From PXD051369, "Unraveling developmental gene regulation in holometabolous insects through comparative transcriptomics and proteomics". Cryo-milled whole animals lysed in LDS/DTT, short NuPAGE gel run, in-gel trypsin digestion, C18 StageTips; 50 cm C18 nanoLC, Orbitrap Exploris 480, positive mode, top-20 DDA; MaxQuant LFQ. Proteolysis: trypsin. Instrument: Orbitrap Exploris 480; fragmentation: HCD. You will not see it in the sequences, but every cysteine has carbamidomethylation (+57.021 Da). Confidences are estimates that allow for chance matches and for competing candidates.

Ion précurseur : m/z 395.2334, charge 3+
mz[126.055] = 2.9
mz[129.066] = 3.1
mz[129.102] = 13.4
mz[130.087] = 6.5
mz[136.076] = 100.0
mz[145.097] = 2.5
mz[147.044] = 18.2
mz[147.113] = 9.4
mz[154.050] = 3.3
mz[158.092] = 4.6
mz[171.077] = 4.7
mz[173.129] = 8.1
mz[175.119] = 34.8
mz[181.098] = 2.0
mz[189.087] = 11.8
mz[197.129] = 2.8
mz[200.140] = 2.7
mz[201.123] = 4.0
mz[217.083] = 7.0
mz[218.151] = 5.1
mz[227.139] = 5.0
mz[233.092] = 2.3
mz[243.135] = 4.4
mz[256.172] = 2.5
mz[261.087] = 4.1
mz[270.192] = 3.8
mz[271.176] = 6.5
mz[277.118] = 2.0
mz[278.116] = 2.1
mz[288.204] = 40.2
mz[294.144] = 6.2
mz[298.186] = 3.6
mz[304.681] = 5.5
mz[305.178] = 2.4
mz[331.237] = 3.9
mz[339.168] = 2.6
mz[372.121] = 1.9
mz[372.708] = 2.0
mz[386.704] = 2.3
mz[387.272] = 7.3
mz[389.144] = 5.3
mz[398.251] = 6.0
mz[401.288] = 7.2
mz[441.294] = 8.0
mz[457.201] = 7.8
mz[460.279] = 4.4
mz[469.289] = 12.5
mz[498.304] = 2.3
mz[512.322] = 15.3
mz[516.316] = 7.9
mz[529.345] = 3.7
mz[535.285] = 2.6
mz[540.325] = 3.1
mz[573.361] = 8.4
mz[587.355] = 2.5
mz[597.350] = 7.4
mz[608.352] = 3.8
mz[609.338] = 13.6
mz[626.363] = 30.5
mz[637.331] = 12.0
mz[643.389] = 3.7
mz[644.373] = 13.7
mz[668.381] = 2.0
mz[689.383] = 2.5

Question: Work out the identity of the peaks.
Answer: 175.119 (y(1) +R), 288.204 (y(2) +I), 387.272 (y(3) +V), 516.316 (y(4) +E), 587.355 (y(5) +A), 644.373 (y(6) +G), 270.192 (b(2) +RL), 398.251 (b(3) +Q), 469.289 (b(4) +A), 540.325 (b(5) +A), 597.350 (b(6) +G), 668.381 (b(7) +A), 158.092 (y(1)-NH3), 271.176 (y(2)-NH3), 498.304 (y(4)-H2O), 626.363 (y(6)-H2O), 441.294 (a(4))

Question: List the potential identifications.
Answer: RLQAAGAEVIR
Probability: 90%
Lower-ranked matches: n/a

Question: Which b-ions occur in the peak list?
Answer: b2, b3, b4, b5, b6 and b7.